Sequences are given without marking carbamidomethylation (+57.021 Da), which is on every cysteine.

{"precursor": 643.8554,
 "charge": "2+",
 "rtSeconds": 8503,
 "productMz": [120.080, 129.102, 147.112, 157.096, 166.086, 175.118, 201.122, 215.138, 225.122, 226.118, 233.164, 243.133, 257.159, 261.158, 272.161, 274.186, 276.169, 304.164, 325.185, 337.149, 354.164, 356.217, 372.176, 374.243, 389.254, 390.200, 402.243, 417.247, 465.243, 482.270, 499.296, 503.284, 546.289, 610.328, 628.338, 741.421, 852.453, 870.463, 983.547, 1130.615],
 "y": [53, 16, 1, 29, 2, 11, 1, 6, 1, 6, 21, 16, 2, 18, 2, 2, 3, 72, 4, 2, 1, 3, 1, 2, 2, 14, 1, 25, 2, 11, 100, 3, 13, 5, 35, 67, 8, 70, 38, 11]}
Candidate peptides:
1. (carb)-LFLELEPQVR (0.99)
Modifications: carbamylation on the N-terminus; Theoretical neutral mass: 1285.7030 Da; Intensity explained: 98%; From protein: COP9 signalosome complex subunit 1 (GPS1, Q13098)
Annotation:
120.080	F immonium
129.102	a1
157.096	b1
175.118	y1
215.138	int. LE-CO
225.122	int. LE-H2O
226.118	int. PQ
233.164	int. FL-CO
243.133	int. LE
257.159	y2-NH3
261.158	int. FL
274.186	y2
276.169	a2
304.164	b2
325.185	int. PQV
354.164	int. ELE-H2O
356.217	int. LEL
372.176	int. ELE
389.254	a3
390.200	int. FLE
402.243	y3
417.247	b3
482.270	y4-NH3
499.296	y4
503.284	int. FLEL
546.289	b4
610.328	y5-H2O
628.338	y5
741.421	y6
852.453	y7-H2O
870.463	y7
983.547	y8
1130.615	y9

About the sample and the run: Species: Homo sapiens. Conditions of this sample: run type: fraction series; strain: HEK293; material: cells; dose: 1 mg peptide; fraction: 01. The protein sample was treated with trypsin for digestion. The fragments were produced by HCD.